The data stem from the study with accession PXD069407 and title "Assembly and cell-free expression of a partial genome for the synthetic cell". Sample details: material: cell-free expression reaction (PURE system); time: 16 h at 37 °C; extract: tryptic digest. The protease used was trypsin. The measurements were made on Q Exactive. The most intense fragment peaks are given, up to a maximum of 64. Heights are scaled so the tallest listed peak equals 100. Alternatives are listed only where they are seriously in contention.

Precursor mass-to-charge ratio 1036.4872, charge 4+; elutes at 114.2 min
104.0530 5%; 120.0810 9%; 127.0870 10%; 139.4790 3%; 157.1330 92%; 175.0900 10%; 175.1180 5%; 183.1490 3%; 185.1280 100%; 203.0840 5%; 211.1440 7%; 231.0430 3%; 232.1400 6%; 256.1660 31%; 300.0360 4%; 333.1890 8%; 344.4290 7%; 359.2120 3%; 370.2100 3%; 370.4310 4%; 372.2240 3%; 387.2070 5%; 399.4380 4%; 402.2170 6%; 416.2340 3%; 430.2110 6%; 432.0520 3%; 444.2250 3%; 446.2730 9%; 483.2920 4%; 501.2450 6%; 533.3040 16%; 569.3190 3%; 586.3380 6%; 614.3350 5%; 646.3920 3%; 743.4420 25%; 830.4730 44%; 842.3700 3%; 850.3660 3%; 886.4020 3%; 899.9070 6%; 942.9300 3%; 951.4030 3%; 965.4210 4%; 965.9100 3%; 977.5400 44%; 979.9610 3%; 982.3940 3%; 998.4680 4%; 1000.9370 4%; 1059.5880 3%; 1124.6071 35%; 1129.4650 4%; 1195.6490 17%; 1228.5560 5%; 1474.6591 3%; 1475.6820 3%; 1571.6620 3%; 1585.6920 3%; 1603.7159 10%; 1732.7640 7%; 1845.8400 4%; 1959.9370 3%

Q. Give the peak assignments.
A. 185.1280 is b2+ | 157.1330 is a2+ | 830.4730 is y8+ | 977.5400 is y9+ | 1124.6071 is y10+ | 256.1660 is b3+ | 743.4420 is y7+ | 1195.6490 is y11+ | 533.3040 is y5+ | 1603.7159 is y12+ | 175.0900 is internal AM-CO | 120.0810 is imm F | 446.2730 is y4+ | 333.1890 is y3+ | 211.1440 is internal PL | 1732.7640 is y13+ | 501.2450 is b6+ | 586.3380 is a7+ | 232.1400 is y2+ | 175.1180 is y1+ | 203.0840 is internal AM | 614.3350 is b7+ | 104.0530 is imm M | 387.2070 is b4+ | 1228.5560 is b13+ | 1845.8400 is y14+ | 416.2340 is a5+ | 646.3920 is y6+ | 979.9610 is y15++ | 372.2240 is y7++ | 1474.6591 is b26++ | 359.2120 is a4+ | 444.2250 is b5+ | 1585.6920 is y12-H2O+ | 183.1490 is internal PL-CO

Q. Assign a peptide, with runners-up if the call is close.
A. ALAMGGIFGGEHSGVNDETQNVLLEC[Glutathione]AFFSPLSITGR
Match confidence: highly likely, 90%

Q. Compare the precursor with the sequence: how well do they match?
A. That is an error of +0.3 ppm, since the calculated m/z is 1036.4869.

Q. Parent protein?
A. Phenylalanine--tRNA ligase beta subunit (pheT, Q8XE32, Escherichia coli), residues 310 to 346.